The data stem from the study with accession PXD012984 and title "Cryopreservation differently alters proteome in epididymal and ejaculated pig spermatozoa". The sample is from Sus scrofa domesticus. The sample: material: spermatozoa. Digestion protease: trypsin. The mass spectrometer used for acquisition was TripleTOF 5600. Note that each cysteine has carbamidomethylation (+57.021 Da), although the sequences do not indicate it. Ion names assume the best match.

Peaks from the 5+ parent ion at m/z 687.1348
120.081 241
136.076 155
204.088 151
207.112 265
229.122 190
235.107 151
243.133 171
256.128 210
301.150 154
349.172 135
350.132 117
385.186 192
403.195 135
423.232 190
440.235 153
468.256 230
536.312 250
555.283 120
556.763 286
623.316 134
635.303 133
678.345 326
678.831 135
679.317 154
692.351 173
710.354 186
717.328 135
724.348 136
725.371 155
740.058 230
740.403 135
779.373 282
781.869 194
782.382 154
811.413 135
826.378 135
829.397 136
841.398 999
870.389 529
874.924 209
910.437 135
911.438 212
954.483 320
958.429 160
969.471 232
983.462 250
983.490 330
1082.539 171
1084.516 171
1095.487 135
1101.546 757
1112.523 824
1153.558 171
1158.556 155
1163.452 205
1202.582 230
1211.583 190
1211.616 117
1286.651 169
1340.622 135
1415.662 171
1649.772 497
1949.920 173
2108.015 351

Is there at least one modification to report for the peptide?
The answer is no.

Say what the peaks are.
y4 468.256, y5 555.283, y6 692.351, y7 829.397, y10 1158.556, y12 1415.662, y13 2+ 781.869, y14 1649.772, y15 2+ 874.924, y17 1949.920, y19 2108.015, b6 623.316, b7 710.354, b8 870.389, b9 983.462, b10 1112.523, b10 2+ 556.763, b11 1211.583, y11-NH3 2+ 635.303, b10-NH3 1095.487, a10 1084.516, int. SNV 301.150, immonium F 120.081

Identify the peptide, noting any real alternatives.
  RPPQGSSCLEVLSASNVSFEQSLEHHSPHSK (prob. 99%)

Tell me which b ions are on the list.
b6, b7, b8, b9, b10 and b11.

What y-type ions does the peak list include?
y4, y5, y6, y7, y10, y12, y13, y14, y15, y17 and y19.